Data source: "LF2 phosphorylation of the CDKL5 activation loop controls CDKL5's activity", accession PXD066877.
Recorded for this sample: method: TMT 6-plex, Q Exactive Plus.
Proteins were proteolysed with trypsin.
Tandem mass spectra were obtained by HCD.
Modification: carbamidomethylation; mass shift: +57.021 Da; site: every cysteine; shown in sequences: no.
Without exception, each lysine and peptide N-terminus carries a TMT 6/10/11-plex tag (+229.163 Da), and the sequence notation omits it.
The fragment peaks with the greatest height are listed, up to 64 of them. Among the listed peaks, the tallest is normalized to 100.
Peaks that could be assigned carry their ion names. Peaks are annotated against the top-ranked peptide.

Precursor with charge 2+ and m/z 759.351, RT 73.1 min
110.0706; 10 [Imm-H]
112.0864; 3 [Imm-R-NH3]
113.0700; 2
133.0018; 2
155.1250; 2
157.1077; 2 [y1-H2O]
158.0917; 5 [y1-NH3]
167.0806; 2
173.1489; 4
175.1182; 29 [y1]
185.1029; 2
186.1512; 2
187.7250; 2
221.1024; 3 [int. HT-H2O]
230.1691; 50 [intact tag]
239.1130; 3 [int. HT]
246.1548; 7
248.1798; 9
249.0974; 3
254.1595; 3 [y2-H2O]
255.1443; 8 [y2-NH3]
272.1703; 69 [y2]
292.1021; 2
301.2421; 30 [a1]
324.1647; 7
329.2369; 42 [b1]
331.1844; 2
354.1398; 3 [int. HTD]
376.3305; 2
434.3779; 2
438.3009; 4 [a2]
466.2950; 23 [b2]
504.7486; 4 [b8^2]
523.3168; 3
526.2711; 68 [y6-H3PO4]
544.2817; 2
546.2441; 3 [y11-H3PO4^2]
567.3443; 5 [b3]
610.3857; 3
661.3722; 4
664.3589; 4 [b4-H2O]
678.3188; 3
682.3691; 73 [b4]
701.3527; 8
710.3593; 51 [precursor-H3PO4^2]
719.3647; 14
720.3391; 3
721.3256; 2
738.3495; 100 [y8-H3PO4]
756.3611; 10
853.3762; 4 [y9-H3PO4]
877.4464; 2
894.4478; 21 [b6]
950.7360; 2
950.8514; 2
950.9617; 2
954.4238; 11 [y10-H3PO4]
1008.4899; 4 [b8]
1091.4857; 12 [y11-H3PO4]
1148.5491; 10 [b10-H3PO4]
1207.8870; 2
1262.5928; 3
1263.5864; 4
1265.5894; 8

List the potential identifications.
VHTDPDGGAS[Phospho]PR (0.99)

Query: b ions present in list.
b1, b2, b3, b4, b6 and b8.

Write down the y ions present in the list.
y1 and y2.

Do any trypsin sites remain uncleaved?
No.

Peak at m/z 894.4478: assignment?
For m/z 894.4478, the assignment is b6: the first 6 residues (VHTDPD), charge 1+.